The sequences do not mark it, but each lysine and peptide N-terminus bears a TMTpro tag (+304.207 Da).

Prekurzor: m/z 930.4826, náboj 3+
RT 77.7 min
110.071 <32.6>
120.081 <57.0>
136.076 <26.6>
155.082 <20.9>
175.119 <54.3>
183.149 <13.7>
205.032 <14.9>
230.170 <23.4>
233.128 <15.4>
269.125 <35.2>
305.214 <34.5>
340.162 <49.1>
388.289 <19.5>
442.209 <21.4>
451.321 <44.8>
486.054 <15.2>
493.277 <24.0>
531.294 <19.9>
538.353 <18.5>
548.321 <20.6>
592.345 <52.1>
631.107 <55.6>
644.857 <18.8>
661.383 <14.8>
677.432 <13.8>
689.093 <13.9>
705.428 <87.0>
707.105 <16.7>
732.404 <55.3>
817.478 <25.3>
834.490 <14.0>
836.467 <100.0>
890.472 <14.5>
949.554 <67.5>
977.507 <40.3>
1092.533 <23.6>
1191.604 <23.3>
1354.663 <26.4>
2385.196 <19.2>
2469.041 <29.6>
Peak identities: y1 (175.119), y4 (548.321), y6 (732.404), y8 (890.472), y9 (977.507), y10 (1092.533), y11 (1191.604), y12 (1354.663), b2 (493.277), b3 (592.345), b4 (705.428), b5 (836.467), b6 (949.554), y4-NH3 (531.294), a4 (677.432), int. PG (155.082), int. PGN (269.125), int. PGNA (340.162), immonium F (120.081), immonium Y (136.076), intact tag (305.214)
Candidate: MGVLMLPGNAFYVDSSAPSPYLR [0.99]
Modified residues: only the fixed ones
Molecular formula: C121[13C]7H198N28[15N]2O35S2
Theoretical neutral mass: 2788.4253 Da
Precursor error: +0.2 ppm
Share of listed intensity explained: 66%
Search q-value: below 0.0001
From protein: Kynurenine/alpha-aminoadipate aminotransferase, mitochondrial (AADAT, Q8N5Z0)
Position in protein: 377-399
Taxon: Homo sapiens
Precursor neutral mass: 2788.426 Da
Stretches of unproven order: M1-G2, P7-F11, S16-A17, P18-S19, P20-L22

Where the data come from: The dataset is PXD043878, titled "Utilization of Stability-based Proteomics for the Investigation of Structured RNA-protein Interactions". The sample under study is from Homo sapiens. Sample details: strain: LNCaP; material: nuclear lysate. Digest: trypsin. Measured on Orbitrap Exploris 480 (HCD).